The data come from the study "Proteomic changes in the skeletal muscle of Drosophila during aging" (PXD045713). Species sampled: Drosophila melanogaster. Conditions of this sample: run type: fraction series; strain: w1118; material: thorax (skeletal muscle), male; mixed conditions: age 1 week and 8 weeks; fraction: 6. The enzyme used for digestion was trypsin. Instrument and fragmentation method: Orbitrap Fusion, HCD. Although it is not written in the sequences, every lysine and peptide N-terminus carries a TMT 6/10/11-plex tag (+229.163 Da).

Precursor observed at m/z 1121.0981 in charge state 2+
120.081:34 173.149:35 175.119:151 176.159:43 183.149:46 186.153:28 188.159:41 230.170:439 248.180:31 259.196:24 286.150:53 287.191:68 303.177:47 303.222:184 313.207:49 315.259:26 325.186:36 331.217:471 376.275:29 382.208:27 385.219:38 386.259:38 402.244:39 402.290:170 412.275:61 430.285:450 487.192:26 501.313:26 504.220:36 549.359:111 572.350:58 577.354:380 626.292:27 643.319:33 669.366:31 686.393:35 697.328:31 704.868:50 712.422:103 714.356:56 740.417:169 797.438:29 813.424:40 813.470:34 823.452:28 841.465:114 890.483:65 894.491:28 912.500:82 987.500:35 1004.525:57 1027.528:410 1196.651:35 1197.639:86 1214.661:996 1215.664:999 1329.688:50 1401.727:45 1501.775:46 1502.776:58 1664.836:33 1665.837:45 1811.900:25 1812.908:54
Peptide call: TVFYTADPINGFNAVVQR, 0.99
Mods: only the fixed ones
Calculated mass: 2240.1793 Da
Precursor error: +1.1 ppm
Bond coverage: 15 of 17
Precursor neutral mass: 2240.182 Da
What each peak is:
120.081  immonium F
175.119  y1+
230.170  intact tag
286.150  y2-NH3+
303.177  y2+
303.222  a1+
325.186  internal-PIN
331.217  b1+
382.208  internal-PING
385.219  y3-NH3+
402.244  y3+
402.290  a2+
412.275  b2-H2O+
430.285  b2+
501.313  y4+
549.359  a3+
572.350  y5+
577.354  b3+
643.319  internal-PINGFN
669.366  y6-NH3+
686.393  y6+
712.422  a4+
740.417  b4+
813.470  a5+
823.452  b5-H2O+
841.465  b5+
890.483  y8+
894.491  b6-H2O+
912.500  b6+
987.500  y9-NH3+
1004.525  y9+
1027.528  b7+
1197.639  y11-NH3+
1214.661  y11+
1215.664  y11+ iso1
1329.688  y12+
1501.775  y14+
1502.776  y14+ iso1
1664.836  y15+
1665.837  y15+ iso1
1811.900  y16+
1812.908  y16+ iso1